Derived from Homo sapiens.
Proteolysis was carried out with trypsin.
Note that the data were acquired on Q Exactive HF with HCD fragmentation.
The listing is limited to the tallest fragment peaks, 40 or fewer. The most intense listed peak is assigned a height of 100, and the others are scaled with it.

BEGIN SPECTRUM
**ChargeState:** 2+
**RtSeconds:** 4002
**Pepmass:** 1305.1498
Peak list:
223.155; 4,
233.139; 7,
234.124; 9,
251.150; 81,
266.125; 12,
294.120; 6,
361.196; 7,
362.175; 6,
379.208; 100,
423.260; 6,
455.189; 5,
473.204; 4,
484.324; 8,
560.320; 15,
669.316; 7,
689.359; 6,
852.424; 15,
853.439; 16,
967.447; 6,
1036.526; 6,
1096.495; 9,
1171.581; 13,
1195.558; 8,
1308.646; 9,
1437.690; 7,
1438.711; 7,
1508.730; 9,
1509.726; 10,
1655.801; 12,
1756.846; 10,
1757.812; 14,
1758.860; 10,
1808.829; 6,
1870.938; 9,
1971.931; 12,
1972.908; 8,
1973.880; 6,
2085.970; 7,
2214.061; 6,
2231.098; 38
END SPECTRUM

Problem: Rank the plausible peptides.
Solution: IHQPYTLTFAELVEDYEHYIK, probability 99%

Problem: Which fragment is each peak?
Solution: a2 (223.155) | b2-H2O (233.139) | b2 (251.150) | internal HQ (266.125) | b3-H2O (361.196) | b3 (379.208) | y3 (423.260) | y4 (560.320) | y5 (689.359) | y6 (852.424) | y7 (967.447) | y8 (1096.495) | y9 (1195.558) | y10 (1308.646) | y11 (1437.690) | y12 (1508.730) | y12 13C (1509.726) | y13 (1655.801) | y14 (1756.846) | y18-NH3 (2214.061) | y18 (2231.098)

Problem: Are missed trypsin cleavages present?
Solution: No.